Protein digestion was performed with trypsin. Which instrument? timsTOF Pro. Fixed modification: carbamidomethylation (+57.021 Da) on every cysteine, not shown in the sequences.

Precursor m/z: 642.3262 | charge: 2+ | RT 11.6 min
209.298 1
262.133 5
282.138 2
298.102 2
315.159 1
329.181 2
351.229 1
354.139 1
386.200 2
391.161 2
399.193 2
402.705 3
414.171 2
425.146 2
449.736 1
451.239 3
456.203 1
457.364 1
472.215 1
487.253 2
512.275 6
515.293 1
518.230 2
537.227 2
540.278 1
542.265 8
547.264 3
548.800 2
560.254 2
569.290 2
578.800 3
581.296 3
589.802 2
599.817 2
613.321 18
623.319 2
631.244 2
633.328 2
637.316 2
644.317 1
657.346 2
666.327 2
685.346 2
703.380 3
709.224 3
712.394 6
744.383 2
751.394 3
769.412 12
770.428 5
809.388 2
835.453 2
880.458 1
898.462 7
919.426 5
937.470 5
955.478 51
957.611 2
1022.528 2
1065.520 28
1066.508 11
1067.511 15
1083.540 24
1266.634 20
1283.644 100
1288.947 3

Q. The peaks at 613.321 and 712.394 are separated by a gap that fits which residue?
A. Gap: 99.073 | Match: valine (V) | Residue mass: 99.068

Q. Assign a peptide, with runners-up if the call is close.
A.
- SLQGEGVTLHDK - very high, 99%

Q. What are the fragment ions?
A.
262.133 → y2
329.181 → b3
386.200 → b4
399.193 → y3
449.736 → y8++
512.275 → y4
542.265 → y10++
569.290 → b11++
589.802 → y11-H2O++
613.321 → y5
633.328 → precursor-H2O++
712.394 → y6
751.394 → y7-H2O
769.412 → y7
880.458 → y8-H2O
898.462 → y8
937.470 → y9-H2O
955.478 → y9
1022.528 → b10
1065.520 → y10-H2O
1066.508 → y10-NH3
1083.540 → y10
1283.644 → precursor

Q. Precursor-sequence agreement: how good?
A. Compared with the calculated m/z (642.3331), the error amounts to -10.8 ppm.

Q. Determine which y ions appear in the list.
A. y2, y3, y4, y5, y6, y7, y8, y9 and y10.

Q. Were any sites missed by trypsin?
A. No missed sites.